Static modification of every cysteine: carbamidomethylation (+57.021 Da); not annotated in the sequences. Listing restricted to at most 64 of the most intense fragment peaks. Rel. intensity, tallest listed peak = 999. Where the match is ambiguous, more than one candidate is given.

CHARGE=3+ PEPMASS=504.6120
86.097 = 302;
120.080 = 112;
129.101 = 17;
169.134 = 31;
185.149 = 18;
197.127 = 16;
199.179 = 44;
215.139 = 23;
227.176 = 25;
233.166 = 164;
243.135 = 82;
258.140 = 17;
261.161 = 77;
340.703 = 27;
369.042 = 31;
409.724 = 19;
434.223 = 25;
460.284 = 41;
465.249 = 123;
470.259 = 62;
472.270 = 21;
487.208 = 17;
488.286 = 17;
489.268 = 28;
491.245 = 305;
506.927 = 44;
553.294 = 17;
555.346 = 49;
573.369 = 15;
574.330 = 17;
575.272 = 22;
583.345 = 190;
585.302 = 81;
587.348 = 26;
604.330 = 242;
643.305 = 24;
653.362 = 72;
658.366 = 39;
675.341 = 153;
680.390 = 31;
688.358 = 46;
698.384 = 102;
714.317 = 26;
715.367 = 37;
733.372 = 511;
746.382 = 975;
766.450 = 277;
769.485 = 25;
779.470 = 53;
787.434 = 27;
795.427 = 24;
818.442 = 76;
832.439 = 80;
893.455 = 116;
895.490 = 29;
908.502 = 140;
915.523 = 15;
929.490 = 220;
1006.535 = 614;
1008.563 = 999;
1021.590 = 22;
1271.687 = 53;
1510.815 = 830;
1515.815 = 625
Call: LIADGLPVEIGGTEK
Match probability: 99%
Other contenders: none found
Modified residues: none
Molecular formula: C67H114N16O23
Calculated mass: 1510.8243 Da
Precursor error: -6.7 ppm
Share of listed intensity explained: 29%
Protein match: Leucine--tRNA ligase (leuS, Q3K6B0)
Protein's organism: Pseudomonas fluorescens
Stretches of unproven order: A3-G5, G12-K15
Peak assignments:
* 86.097 = imm(L/I)
* 129.101 = y1-H2O
* 199.179 = a2
* 227.176 = b2
* 258.140 = y2-H2O
* 434.223 = y4
* 465.249 = y9(2+)
* 470.259 = b5
* 491.245 = y5
* 553.294 = internal PVEIGG
* 555.346 = a6
* 583.345 = b6
* 604.330 = y6
* 680.390 = b7
* 715.367 = y7-H2O
* 733.372 = y7
* 779.470 = b8
* 832.439 = y8
* 908.502 = b9
* 929.490 = y9
* 1021.590 = b10

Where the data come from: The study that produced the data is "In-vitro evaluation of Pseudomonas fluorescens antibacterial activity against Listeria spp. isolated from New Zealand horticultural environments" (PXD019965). Species: Pseudomonas fluorescens. Recorded for this sample: material: cells; medium: BHI broth; time: 24 h growth; extract: whole-cell lysate, tryptic digest. The protein sample was treated with trypsin for digestion. The data come from TripleTOF 6600.